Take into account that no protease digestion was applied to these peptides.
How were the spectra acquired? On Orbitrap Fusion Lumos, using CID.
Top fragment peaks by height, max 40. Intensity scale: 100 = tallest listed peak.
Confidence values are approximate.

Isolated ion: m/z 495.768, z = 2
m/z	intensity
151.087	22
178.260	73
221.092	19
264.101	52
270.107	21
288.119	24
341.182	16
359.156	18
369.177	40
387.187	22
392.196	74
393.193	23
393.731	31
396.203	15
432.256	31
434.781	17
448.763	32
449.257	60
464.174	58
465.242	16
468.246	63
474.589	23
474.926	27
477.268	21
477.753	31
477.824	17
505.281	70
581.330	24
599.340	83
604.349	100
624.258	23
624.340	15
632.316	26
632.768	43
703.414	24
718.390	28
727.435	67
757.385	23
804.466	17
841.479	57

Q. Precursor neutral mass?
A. Multiplying (m/z − 1.00728) by 2 gives a neutral mass of 989.521 Da.

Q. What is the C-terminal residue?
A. Methionine [M].

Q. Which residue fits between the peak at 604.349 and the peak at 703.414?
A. gap=99.065; residue=valine (V); residue mass=99.068

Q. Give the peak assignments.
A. 604.349 y5; 599.340 b6; 392.196 y3; 505.281 y4; 727.435 b7; 468.246 b5-H2O; 841.479 b8; 264.101 y2; 369.177 b4-H2O; 393.731 y7-H2O^2; 703.414 y6; 581.330 b6-H2O; 288.119 b3; 387.187 b4; 270.107 b3-H2O; 804.466 y7

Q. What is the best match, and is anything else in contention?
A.
1) GETVVLKNM [confident]

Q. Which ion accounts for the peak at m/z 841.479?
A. m/z 841.479: b8, the first 8 residues (GETVVLKN), charge 1+.